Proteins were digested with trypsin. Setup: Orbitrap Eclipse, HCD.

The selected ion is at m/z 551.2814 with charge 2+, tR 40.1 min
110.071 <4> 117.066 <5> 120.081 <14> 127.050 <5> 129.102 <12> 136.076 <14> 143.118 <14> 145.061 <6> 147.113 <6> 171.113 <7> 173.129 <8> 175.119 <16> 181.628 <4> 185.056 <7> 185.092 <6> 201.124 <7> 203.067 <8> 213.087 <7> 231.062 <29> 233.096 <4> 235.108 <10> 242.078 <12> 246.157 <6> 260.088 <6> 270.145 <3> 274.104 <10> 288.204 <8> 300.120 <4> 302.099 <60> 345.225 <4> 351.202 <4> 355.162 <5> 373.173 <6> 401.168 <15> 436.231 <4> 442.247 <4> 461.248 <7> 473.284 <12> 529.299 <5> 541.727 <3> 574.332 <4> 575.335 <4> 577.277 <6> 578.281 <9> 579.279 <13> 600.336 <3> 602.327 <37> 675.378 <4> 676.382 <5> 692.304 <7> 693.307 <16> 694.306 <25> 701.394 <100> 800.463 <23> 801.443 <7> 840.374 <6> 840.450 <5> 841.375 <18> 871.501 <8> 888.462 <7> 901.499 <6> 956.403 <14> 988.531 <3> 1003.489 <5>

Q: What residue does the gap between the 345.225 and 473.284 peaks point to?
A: Observed difference: 128.059. Matching residue: glutamine (Q). Residue mass: 128.059.

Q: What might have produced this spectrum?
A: DDAVVEQVAR 0.99

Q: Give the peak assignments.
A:
m/z 143.118: int AV-CO
m/z 171.113: int AV
m/z 175.119: y1
m/z 203.067: a2
m/z 231.062: b2
m/z 246.157: y2
m/z 274.104: a3
m/z 302.099: b3
m/z 345.225: y3
m/z 351.202: y6++
m/z 373.173: a4
m/z 401.168: b4
m/z 473.284: y4
m/z 602.327: y5
m/z 701.394: y6
m/z 800.463: y7
m/z 871.501: y8